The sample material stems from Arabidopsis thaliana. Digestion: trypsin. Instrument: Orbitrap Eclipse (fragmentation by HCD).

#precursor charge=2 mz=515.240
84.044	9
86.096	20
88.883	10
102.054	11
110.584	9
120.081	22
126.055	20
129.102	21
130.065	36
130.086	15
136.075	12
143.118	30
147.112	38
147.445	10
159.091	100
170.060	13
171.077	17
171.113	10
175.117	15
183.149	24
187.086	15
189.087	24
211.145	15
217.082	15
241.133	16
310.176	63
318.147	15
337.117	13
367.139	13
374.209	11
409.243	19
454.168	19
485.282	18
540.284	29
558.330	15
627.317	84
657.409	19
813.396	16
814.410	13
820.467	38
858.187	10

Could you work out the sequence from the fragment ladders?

Neutral mass 1028.465 Da (precursor m/z 515.240, 2+).

The y-ion series, read from the C-terminus, with a start of 19.018 (water plus a proton):
y1 147.112: +128.094 = K
y2 310.176: +163.064 = Y
y3 409.243: +99.067 = V
y4 540.284: +131.041 = M
y5 627.317: +87.033 = S
y6 813.396: +186.079 = W
Last y -> MH+ (whole peptide): 216.08 = perhaps C + L/I, or D + T, or E + S (order unknown)

So far the sequence reads [216.08]WSMVYK, with masses in place of the unread parts.

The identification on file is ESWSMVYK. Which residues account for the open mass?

Gap 216.08 -> ES (216.075)
The peptide's calculated mass is 1028.464 Da.

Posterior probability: 99%
Fragment ions: 84.044 = immonium E-H2O, 102.054 = a1, 129.102 = y1-H2O, 130.086 = y1-NH3, 136.075 = immonium Y, 147.112 = y1, 159.091 = immonium W, 189.087 = a2, 217.082 = b2, 310.176 = y2, 318.147 = internal SMV, 409.243 = y3, 540.284 = y4, 627.317 = y5, 813.396 = y6